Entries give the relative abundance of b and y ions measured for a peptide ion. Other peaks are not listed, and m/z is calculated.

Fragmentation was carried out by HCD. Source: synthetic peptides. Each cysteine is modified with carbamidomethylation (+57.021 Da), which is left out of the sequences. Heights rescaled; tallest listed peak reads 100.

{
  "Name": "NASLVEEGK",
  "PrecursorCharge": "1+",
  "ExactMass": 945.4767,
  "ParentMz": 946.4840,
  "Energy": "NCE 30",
  "masses": [186.0873, 204.1343, 273.1194, 333.1768, 386.2034, 462.2195, 485.2718, 561.2878, 614.3144, 674.3719, 743.3570, 761.4039],
  "heights": [47, 23, 26, 40, 64, 100, 43, 66, 19, 26, 17, 39],
  "annotation": ["b2", "y2", "b3", "y3", "b4", "y4", "b5", "y5", "b6", "y6", "b7", "y7"]
}

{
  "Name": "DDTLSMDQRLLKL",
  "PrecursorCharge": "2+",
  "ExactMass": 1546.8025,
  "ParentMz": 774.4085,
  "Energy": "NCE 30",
  "masses": [132.1019, 231.0612, 260.1969, 332.1089, 373.2809, 445.1929, 531.7297, 532.2249, 552.3157, 608.8577, 642.4661, 659.3816, 716.8951, 770.5247, 885.5516, 1016.5921, 1062.4520, 1103.6241, 1175.5361, 1216.7083, 1288.6201],
  "heights": [9, 31, 55, 90, 7, 17, 8, 13, 20, 11, 7, 32, 10, 46, 26, 35, 10, 100, 16, 21, 53],
  "annotation": ["y1", "b2", "y2", "b3", "y3", "b4", "b9++", "b5", "y9++", "y10++", "y5", "y11++", "y12++", "y6", "y7", "y8", "b9", "y9", "b10", "y10", "b11"]
}

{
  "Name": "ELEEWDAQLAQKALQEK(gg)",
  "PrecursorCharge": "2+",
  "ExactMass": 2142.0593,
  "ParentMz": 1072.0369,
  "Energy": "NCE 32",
  "masses": [243.1339, 261.1557, 372.1765, 390.1983, 501.2191, 518.2569, 631.3409, 687.2985, 702.3781, 802.3254, 813.4121, 821.9310, 830.4730, 873.3625, 886.4523, 958.5316, 1001.4211, 1029.5687, 1114.5051, 1142.6528, 1185.5422, 1270.7114, 1313.6008, 1341.7485, 1456.7754, 1512.7329, 1625.8170, 1642.8547, 1753.8755],
  "heights": [36, 79, 100, 43, 88, 24, 23, 21, 25, 15, 8, 6, 60, 24, 5, 29, 20, 95, 23, 60, 11, 20, 7, 43, 43, 16, 19, 25, 7],
  "annotation": ["b2", "y1", "b3", "y2", "b4", "y3", "y4", "b5", "y5", "b6", "b14++", "y13++", "y6", "b7", "y14++", "y7", "b8", "y8", "b9", "y9", "b10", "y10", "b11", "y11", "y12", "b13", "b14", "y13", "b15"]
}

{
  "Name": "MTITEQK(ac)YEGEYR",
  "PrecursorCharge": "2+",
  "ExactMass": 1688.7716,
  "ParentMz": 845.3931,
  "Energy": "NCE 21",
  "masses": [175.1190, 233.0954, 338.1823, 346.1795, 447.2272, 467.2249, 524.2463, 557.7618, 576.2698, 622.2831, 653.2889, 672.8069, 704.3284, 729.3490, 779.8728, 816.3522, 874.4339, 986.4578, 1037.4972, 1114.5164, 1166.5398, 1223.5613, 1243.5590, 1344.6067, 1352.6039, 1457.6907, 1515.6672, 1558.7384],
  "heights": [14, 26, 42, 13, 33, 12, 71, 9, 18, 6, 53, 40, 18, 81, 19, 100, 34, 65, 17, 79, 24, 5, 64, 99, 13, 16, 7, 2],
  "annotation": ["y1", "b2", "y2", "b3", "b4", "y3", "y4", "y8++", "b5", "y9++", "y5", "y10++", "b6", "y11++", "y12++", "y6", "b7", "y7", "b8", "y8", "b9", "b10", "y9", "y10", "b11", "y11", "b12", "y12"]
}

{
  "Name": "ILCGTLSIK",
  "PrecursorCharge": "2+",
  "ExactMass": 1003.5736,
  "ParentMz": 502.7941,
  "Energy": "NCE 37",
  "masses": [147.1128, 227.1754, 260.1969, 347.2289, 389.7100, 446.2520, 460.3130, 561.3607, 618.3821, 778.4128, 891.4968],
  "heights": [26, 23, 14, 42, 7, 2, 16, 9, 48, 100, 31],
  "annotation": ["y1", "b2", "y2", "y3", "y7++", "y8++", "y4", "y5", "y6", "y7", "y8"]
}

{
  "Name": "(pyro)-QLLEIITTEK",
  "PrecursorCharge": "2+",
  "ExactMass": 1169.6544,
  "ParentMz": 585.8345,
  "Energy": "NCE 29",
  "masses": [147.1128, 225.1234, 276.1554, 296.1711, 338.2074, 352.7131, 377.2031, 467.2500, 473.7764, 478.2508, 580.3341, 591.3348, 693.4182, 704.4189, 794.4658, 833.4615, 946.5455],
  "heights": [6, 4, 7, 1, 57, 1, 17, 61, 8, 66, 18, 99, 2, 100, 1, 58, 5],
  "annotation": ["y1", "b2", "y2", "y5++", "b3", "y6++", "y3", "b4", "y8++", "y4", "b5", "y5", "b6", "y6", "b7", "y7", "y8"]
}

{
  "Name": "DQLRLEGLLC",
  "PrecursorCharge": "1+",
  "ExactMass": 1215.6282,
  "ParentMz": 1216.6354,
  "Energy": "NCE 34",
  "masses": [179.0485, 244.0928, 292.1326, 357.1768, 513.2780, 591.2807, 626.3621, 704.3647, 755.4046, 812.4261, 860.4658, 925.5101, 973.5499, 1038.5942, 1101.6085],
  "heights": [10, 42, 9, 14, 32, 2, 6, 5, 56, 7, 5, 16, 7, 41, 100],
  "annotation": ["y1", "b2", "y2", "b3", "b4", "y5", "b5", "y6", "b6", "b7", "y7", "b8", "y8", "b9", "y9"]
}

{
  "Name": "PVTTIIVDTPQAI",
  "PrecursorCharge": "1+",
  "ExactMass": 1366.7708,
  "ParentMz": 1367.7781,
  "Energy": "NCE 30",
  "masses": [197.1284, 298.1761, 399.2238, 428.2504, 512.3079, 529.2980, 625.3920, 724.4603, 839.4873, 940.5350],
  "heights": [8, 61, 76, 37, 100, 16, 91, 32, 38, 24],
  "annotation": ["b2", "b3", "b4", "y4", "b5", "y5", "b6", "b7", "b8", "b9"]
}

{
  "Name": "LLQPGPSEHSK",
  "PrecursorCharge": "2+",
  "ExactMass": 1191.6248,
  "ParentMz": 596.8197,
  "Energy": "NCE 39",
  "masses": [147.1128, 227.1754, 234.1448, 342.6692, 371.2037, 500.2463, 587.2784, 684.3311, 741.3526, 838.4053],
  "heights": [11, 28, 14, 5, 38, 10, 14, 21, 40, 100],
  "annotation": ["y1", "b2", "y2", "y6++", "y3", "y4", "y5", "y6", "y7", "y8"]
}

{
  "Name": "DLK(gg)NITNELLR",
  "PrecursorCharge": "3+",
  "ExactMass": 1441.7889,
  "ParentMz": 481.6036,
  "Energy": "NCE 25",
  "masses": [175.1190, 229.1183, 288.2030, 293.1532, 322.6899, 349.6952, 373.2138, 400.2191, 401.2871, 429.7558, 457.2405, 471.2562, 486.7773, 521.7618, 530.3297, 585.2991, 607.8462, 644.3726, 698.3832, 745.4203, 799.4308, 858.5043, 913.4738, 972.5472, 1042.5164],
  "heights": [9, 16, 16, 2, 5, 3, 6, 12, 27, 2, 3, 13, 1, 2, 30, 15, 54, 100, 25, 45, 5, 4, 2, 2, 2],
  "annotation": ["y1", "b2", "y2", "b4++", "y5++", "b5++", "y6++", "b6++", "y3", "y7++", "b7++", "b3", "y8++", "b8++", "y4", "b4", "y9++", "y5", "b5", "y6", "b6", "y7", "b7", "y8", "b8"]
}

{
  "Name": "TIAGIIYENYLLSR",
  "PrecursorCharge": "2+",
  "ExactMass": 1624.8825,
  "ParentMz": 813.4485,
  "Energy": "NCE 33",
  "masses": [175.1190, 215.1390, 262.1510, 286.1761, 343.1976, 375.2350, 456.2816, 488.3191, 569.3657, 651.3824, 765.4254, 894.4680, 1057.5312, 1170.6154, 1283.6995, 1340.7208, 1411.7579],
  "heights": [7, 43, 11, 9, 39, 11, 13, 7, 2, 6, 20, 31, 95, 100, 10, 27, 42],
  "annotation": ["y1", "b2", "y2", "b3", "b4", "y3", "b5", "y4", "b6", "y5", "y6", "y7", "y8", "y9", "y10", "y11", "y12"]
}

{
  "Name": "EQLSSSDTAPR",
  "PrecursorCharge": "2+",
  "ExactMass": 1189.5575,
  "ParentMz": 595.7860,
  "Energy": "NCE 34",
  "masses": [175.1190, 258.1085, 272.1717, 343.2088, 371.1925, 444.2565, 559.2834, 646.3155, 733.3475, 820.3795, 933.4636],
  "heights": [5, 37, 19, 9, 3, 49, 12, 29, 53, 100, 62],
  "annotation": ["y1", "b2", "y2", "y3", "b3", "y4", "y5", "y6", "y7", "y8", "y9"]
}

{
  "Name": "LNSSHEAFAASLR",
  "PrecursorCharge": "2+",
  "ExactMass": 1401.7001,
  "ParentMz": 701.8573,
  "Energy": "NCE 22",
  "masses": [175.1190, 228.1343, 375.2350, 446.2722, 501.2618, 517.3093, 539.2573, 544.7778, 588.2938, 645.3153, 664.3777, 668.2998, 735.4148, 739.3369, 864.4574, 886.4053, 1001.5163, 1175.5803],
  "heights": [10, 13, 16, 13, 44, 23, 23, 19, 100, 45, 26, 25, 44, 19, 36, 13, 20, 20],
  "annotation": ["y1", "b2", "y3", "y4", "y9++", "y5", "b5", "y10++", "y11++", "y12++", "y6", "b6", "y7", "b7", "y8", "b8", "y9", "y11"]
}

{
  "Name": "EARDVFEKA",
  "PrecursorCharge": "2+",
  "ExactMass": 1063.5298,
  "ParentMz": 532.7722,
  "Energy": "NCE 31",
  "masses": [201.0870, 218.1499, 347.1925, 468.2509, 472.2150, 488.2484, 571.2834, 718.3519, 847.3945],
  "heights": [4, 26, 4, 7, 9, 5, 16, 49, 100],
  "annotation": ["b2", "y2", "y3", "y8++", "b4", "b8++", "b5", "b6", "b7"]
}